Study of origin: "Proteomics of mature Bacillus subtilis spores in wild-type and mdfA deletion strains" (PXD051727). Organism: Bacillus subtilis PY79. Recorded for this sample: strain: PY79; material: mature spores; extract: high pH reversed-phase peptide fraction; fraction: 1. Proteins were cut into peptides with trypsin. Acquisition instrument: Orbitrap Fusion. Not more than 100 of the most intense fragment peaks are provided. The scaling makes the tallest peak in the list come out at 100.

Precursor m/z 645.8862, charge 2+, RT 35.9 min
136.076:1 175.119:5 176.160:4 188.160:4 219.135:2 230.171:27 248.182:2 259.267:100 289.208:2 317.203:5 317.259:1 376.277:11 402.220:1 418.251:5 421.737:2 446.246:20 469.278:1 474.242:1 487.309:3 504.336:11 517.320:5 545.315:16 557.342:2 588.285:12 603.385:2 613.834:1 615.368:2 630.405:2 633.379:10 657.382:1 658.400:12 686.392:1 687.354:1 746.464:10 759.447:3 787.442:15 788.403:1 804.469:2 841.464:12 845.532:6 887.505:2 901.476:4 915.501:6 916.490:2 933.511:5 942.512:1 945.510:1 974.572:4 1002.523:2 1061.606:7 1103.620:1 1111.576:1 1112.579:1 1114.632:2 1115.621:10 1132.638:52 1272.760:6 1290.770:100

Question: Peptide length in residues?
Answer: A total of 7 residues.

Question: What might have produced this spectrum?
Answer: [TMT6plex]-SEVLEQK[TMT6plex]
P(correct): 99%
Close rivals: none close

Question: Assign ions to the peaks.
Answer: p at 1290.770, cleaved tag at 230.171, b2 at 446.246, b3 at 545.315, b5 at 787.442, b4 at 658.400, y1 at 376.277, y2 at 504.336, y4 at 746.464, y3 at 633.379, y5 at 845.532, b6 at 915.501, a2 at 418.251, b1 at 317.203, a3 at 517.320, y6 at 974.572, a5 at 759.447, y2-NH3 at 487.309, a1 at 289.208, a6 at 887.505, a4 at 630.405, y3-H2O at 615.368

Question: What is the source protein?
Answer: Foldase protein PrsA (prsA, P24327), residues 238 to 244.

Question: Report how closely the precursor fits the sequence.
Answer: By calculation the m/z is 645.8871, which means an error of -1.4 ppm.